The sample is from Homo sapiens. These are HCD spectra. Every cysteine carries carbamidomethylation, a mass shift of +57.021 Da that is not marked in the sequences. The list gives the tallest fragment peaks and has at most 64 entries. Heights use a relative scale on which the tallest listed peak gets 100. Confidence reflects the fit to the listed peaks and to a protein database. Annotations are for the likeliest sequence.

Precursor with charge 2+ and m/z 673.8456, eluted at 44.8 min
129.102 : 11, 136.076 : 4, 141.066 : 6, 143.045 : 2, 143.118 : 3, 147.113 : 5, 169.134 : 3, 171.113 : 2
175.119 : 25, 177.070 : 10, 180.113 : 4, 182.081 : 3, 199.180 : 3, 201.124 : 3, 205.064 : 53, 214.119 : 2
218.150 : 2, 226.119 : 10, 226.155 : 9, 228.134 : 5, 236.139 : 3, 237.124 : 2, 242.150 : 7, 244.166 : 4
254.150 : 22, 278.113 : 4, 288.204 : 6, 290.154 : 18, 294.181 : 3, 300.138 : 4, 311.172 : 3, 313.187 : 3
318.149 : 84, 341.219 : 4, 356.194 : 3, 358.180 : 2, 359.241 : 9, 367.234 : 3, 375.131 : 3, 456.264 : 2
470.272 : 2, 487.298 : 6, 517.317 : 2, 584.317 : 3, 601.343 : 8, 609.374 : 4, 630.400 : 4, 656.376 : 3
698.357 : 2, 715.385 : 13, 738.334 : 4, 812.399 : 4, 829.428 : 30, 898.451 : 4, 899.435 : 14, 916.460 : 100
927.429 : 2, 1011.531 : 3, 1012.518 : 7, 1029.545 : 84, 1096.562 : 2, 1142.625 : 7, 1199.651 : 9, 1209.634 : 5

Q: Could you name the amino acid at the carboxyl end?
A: Arginine, i.e. R.

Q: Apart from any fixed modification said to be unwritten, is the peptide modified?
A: Yes, the peptide has oxidation on M1.

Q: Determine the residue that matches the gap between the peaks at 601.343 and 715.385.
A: A gap of 114.042 fits asparagine (N), residue mass 114.043.

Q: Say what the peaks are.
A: 175.119 = y1 | 288.204 = y2 | 359.241 = y3 | 487.298 = y4 | 601.343 = y5 | 715.385 = y6 | 829.428 = y7 | 916.460 = y8 | 1029.545 = y9 | 1142.625 = y10 | 1199.651 = y11 | 205.064 = b2 | 318.149 = b3 | 470.272 = y4-NH3 | 584.317 = y5-NH3 | 698.357 = y6-NH3 | 812.399 = y7-NH3 | 898.451 = y8-H2O | 899.435 = y8-NH3 | 1011.531 = y9-H2O | 1012.518 = y9-NH3 | 141.066 = b2-CH4SO | 254.150 = b3-CH4SO | 300.138 = b3-H2O | 367.234 = b4-CH4SO | 177.070 = a2 | 290.154 = a3 | 143.118 = internal GL-CO | 171.113 = internal GL | 201.124 = internal LS | 313.187 = internal QAL

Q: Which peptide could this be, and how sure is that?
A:
1. M(+15.99)GLLSNNNQALR: high, 99%

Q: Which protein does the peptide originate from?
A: Ras GTPase-activating protein-binding protein 1 (G3BP1, Q13283), residues 95 to 106.